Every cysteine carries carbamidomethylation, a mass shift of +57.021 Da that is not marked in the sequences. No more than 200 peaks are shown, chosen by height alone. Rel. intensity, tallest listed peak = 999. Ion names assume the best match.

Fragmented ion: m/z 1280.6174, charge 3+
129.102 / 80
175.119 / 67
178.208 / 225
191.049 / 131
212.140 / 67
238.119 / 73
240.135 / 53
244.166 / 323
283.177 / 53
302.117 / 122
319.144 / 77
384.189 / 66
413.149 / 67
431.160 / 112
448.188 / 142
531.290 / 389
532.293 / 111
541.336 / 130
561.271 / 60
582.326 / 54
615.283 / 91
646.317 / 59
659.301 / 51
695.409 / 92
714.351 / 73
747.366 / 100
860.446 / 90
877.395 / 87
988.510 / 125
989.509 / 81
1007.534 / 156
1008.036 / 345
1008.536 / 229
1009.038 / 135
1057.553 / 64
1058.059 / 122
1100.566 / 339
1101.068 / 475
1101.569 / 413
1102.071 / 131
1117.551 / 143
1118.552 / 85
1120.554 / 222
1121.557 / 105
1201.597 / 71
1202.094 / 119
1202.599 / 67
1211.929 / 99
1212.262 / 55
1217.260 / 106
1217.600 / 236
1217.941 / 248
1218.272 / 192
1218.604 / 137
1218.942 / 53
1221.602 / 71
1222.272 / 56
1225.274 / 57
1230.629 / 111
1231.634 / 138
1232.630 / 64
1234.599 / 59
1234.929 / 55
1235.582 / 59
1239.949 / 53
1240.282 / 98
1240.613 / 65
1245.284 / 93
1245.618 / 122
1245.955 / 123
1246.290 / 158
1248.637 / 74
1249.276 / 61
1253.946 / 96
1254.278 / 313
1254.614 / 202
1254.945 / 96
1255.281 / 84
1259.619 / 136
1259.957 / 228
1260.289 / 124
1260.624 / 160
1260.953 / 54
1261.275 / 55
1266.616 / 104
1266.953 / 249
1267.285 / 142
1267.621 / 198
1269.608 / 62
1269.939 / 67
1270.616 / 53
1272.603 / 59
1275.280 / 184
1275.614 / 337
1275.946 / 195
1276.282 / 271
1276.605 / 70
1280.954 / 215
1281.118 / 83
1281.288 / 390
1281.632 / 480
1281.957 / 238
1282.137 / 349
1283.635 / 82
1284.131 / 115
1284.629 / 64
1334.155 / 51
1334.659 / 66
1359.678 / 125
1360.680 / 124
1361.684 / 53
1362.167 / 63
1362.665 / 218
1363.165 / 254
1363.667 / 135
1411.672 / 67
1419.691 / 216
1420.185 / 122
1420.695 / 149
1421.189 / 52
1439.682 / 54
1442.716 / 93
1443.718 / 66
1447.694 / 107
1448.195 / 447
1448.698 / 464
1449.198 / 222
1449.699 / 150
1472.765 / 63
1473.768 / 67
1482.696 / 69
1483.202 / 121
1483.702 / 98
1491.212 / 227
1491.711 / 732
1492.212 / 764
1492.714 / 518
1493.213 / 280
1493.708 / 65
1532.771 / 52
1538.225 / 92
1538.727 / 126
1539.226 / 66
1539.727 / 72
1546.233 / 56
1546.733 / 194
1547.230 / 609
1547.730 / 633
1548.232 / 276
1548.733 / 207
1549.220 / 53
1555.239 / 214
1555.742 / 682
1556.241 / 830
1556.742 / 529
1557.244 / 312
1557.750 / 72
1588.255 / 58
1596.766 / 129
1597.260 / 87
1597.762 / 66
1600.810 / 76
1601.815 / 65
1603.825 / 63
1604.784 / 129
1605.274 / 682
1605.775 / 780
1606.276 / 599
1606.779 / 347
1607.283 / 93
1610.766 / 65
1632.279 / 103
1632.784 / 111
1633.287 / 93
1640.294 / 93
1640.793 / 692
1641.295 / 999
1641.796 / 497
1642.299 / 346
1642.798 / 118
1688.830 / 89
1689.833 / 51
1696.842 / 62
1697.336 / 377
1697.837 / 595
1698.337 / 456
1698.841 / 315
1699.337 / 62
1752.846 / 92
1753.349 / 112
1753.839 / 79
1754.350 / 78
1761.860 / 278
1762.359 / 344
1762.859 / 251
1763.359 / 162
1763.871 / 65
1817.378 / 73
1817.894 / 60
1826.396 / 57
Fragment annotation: 175.119 (y1 +R) | 531.290 (y4 +EIN) | 646.317 (y5 +D) | 747.366 (y6 +T) | 860.446 (y7 +L) | 988.510 (y8 +Q) | 1230.629 (y10 +IE) | 1359.678 (y11 +E) | 1472.765 (y12 +I) | 1600.810 (y13 +Q) | 1007.534 (y17²⁺) | 1100.566 (y19²⁺ +AD) | 1201.597 (y21²⁺ +SD) | 1419.691 (y25²⁺) | 1448.195 (y26²⁺ +G) | 1491.711 (y27²⁺ +S) | 1555.742 (y28²⁺ +Q) | 1605.274 (y29²⁺ +V) | 1640.793 (y30²⁺ +A) | 1697.336 (y31²⁺ +L) | 1761.860 (y32²⁺ +E) | 1217.600 (y33³⁺ +K) | 1362.167 (b25²⁺) | 1547.230 (b28²⁺ +EQL) | 1439.682 (y26-NH3²⁺) | 1482.696 (y27-H2O²⁺) | 1546.733 (y28-H2O²⁺) | 1596.766 (y29-NH3²⁺) | 1632.279 (y30-NH3²⁺) | 1688.830 (y31-NH3²⁺) | 1752.846 (y32-H2O²⁺) | 1817.378 (y33-NH3²⁺) | 1538.225 (b28-H2O²⁺) | 532.293 (y4 13C) | 989.509 (y8 13C) | 1008.036 (y17²⁺ 13C) | 1008.536 (y17²⁺ 13C2) | 1009.038 (y17²⁺ 13C3) | 1101.068 (y19²⁺ 13C) | 1101.569 (y19²⁺ 13C2) | 1102.071 (y19²⁺ 13C3) | 1202.094 (y21²⁺ 13C) | 1202.599 (y21²⁺ 13C2) | 1217.941 (y33³⁺ 13C) | 1218.272 (y33³⁺ 13C2) | 1218.604 (y33³⁺ 13C3) | 1231.634 (y10 13C) | 1232.630 (y10 13C2) | 1360.680 (y11 13C) | 1361.684 (y11 13C2) | 1420.185 (y25²⁺ 13C) | 1420.695 (y25²⁺ 13C2) | 1421.189 (y25²⁺ 13C3) | 1448.698 (y26²⁺ 13C) | 1449.198 (y26²⁺ 13C2) | 1449.699 (y26²⁺ 13C3) | 1473.768 (y12 13C) | 1483.202 (y27-H2O²⁺ 13C) | 1483.702 (y27-H2O²⁺ 13C2) | 1492.212 (y27²⁺ 13C) | 1492.714 (y27²⁺ 13C2) | 1493.213 (y27²⁺ 13C3) | 1538.727 (b28-H2O²⁺ 13C) | 1539.226 (b28-H2O²⁺ 13C2) | 1539.727 (b28-H2O²⁺ 13C3) | 1547.730 (b28²⁺ 13C) | 1548.232 (b28²⁺ 13C2) | 1548.733 (b28²⁺ 13C3) | 1556.241 (y28²⁺ 13C) | 1556.742 (y28²⁺ 13C2) | 1557.244 (y28²⁺ 13C3) | 1597.260 (y29-NH3²⁺ 13C) | 1597.762 (y29-NH3²⁺ 13C2) | 1601.815 (y13 13C) | 1605.775 (y29²⁺ 13C) | 1606.276 (y29²⁺ 13C2) | 1606.779 (y29²⁺ 13C3) | 1632.784 (y30-NH3²⁺ 13C) | 1633.287 (y30-NH3²⁺ 13C2) | 1641.295 (y30²⁺ 13C) | 1641.796 (y30²⁺ 13C2) | 1642.299 (y30²⁺ 13C3) | 1697.837 (y31²⁺ 13C) | 1698.337 (y31²⁺ 13C2) | 1698.841 (y31²⁺ 13C3) | 1753.349 (y32-H2O²⁺ 13C) | 1753.839 (y32-H2O²⁺ 13C2) | 1754.350 (y32-H2O²⁺ 13C3) | 1762.359 (y32²⁺ 13C) | 1762.859 (y32²⁺ 13C2) | 1763.359 (y32²⁺ 13C3) | 1817.894 (y33-NH3²⁺ 13C)
Sequence: [+42.0106]-M[+15.9949]KELAVQSGN[+0.9840]GTYSDADRGSIQIEIEQLTDEINR
How sure: fairly confident, 95%
Mods: acetylation on the N-terminus, oxidation on M1 and deamidation on N10
Molecular formula: C159H259N45O63S
Calculated monoisotopic mass: 3838.8167 Da
Precursor error: +3.6 ppm
Explained intensity: 65%
Order taken from the database: N10-Y13, S14-D15, A16-D17, R18-I21, E31-N33

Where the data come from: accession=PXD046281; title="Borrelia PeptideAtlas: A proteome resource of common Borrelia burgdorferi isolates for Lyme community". The sample was prepared from Borreliella burgdorferi.